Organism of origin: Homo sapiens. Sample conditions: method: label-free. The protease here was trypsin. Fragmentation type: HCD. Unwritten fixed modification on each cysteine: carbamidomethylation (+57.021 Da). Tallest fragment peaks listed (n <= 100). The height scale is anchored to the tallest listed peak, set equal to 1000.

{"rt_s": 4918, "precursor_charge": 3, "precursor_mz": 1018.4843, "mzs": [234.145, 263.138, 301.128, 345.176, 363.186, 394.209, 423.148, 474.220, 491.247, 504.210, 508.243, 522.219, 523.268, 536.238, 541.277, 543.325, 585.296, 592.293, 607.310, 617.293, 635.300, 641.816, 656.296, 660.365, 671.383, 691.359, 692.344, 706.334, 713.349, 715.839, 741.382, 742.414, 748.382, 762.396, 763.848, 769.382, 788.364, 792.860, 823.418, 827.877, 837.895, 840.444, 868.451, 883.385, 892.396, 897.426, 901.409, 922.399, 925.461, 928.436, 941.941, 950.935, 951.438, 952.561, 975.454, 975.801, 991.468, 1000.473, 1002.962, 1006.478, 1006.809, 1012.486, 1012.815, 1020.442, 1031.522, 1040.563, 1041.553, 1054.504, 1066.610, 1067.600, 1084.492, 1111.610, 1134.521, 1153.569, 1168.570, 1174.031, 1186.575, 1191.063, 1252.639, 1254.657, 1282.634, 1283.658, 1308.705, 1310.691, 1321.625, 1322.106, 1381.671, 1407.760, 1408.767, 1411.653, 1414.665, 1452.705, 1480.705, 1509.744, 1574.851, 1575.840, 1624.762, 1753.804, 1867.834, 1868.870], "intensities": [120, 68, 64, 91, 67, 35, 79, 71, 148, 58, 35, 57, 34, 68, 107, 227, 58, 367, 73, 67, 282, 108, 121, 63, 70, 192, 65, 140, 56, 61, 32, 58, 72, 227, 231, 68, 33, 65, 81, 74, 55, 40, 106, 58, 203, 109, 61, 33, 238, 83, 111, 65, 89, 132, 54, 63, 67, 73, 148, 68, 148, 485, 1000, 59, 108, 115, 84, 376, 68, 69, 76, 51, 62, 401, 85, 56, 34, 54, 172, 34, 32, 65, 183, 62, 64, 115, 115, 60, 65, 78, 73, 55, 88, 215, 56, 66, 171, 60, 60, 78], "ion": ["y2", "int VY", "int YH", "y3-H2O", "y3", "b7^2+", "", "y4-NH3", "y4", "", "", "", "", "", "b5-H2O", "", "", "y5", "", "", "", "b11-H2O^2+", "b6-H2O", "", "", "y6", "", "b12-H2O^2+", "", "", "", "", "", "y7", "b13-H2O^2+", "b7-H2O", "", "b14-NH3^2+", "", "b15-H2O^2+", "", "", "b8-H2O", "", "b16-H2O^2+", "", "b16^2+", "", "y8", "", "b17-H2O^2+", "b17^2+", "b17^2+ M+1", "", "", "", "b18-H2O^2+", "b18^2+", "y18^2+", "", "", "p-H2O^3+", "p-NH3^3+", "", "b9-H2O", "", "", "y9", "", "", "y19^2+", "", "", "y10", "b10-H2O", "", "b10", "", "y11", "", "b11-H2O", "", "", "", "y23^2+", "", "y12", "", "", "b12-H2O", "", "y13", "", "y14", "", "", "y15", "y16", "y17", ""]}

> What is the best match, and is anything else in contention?
EPGKFDLVYHNEN(+0.98)GAEVVEYAVTQESK (prob. 98%)

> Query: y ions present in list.
y2, y3, y4, y5, y6, y7, y8, y9, y10, y11, y12, y13, y14, y15, y16, y17, y18, y19 and y23.

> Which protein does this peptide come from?
Coilin (COIL, P38432), residues 523 to 549.